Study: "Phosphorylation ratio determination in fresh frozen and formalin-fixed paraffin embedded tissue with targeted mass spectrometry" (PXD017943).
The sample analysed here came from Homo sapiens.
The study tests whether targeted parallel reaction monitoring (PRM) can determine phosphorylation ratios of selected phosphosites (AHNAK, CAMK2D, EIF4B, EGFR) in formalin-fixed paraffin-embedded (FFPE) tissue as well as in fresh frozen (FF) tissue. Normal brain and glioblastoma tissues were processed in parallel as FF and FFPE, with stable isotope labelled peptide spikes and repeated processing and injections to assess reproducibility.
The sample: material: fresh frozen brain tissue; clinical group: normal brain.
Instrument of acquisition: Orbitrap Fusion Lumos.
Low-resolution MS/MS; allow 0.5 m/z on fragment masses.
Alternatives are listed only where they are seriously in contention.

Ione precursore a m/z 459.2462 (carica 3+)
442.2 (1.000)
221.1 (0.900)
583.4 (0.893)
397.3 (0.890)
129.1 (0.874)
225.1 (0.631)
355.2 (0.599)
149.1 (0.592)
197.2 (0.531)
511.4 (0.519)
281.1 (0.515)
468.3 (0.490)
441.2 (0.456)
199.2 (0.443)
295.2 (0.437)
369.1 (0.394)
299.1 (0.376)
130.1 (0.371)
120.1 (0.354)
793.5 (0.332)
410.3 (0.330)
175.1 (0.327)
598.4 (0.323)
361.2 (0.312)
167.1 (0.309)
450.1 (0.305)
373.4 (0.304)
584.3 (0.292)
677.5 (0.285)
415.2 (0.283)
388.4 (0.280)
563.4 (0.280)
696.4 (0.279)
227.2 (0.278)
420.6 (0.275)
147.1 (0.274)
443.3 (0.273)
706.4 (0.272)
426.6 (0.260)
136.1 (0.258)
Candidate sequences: unidentified